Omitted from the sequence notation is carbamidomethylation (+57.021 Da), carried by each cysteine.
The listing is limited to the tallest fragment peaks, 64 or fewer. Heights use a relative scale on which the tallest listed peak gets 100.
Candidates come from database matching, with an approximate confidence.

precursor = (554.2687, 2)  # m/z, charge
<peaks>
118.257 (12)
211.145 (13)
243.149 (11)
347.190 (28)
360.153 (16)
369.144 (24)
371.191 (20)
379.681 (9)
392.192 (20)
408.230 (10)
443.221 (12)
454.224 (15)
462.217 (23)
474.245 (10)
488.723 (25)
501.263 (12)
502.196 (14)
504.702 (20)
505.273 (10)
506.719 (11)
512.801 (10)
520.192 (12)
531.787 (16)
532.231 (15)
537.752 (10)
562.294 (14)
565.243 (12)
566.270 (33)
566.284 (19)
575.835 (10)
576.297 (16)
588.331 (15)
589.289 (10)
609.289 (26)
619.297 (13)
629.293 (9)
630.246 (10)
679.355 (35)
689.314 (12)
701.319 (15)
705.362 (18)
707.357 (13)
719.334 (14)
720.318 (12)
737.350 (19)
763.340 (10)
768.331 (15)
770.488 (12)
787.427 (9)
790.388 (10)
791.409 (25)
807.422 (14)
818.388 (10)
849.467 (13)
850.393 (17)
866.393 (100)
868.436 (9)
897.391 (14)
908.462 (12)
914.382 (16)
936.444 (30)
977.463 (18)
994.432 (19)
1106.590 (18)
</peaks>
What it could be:
1) LQEQFDAEK, very strong
Modified residues: none
Monoisotopic mass: 1106.5244 Da
Precursor error: -1.4 ppm
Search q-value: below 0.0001
Source protein: Cytosine-containing mismatch-binding protein 1 (cmb1, Q10241)
Residues: 73-81
Precursor neutral mass: 1106.523 Da
Order taken from the database: A7-K9
What each peak is: 347.190 -> y3, 371.191 -> b3, 462.217 -> y4, 488.723 -> y8-H2O++, 609.289 -> y5, 629.293 -> b5-NH3, 719.334 -> y6-H2O, 720.318 -> y6-NH3, 737.350 -> y6, 866.393 -> y7, 994.432 -> y8

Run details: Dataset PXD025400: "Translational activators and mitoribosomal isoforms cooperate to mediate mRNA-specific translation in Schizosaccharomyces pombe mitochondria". Origin (species): Schizosaccharomyces pombe 927. Protein cleavage by trypsin. Source instrument: timsTOF Pro.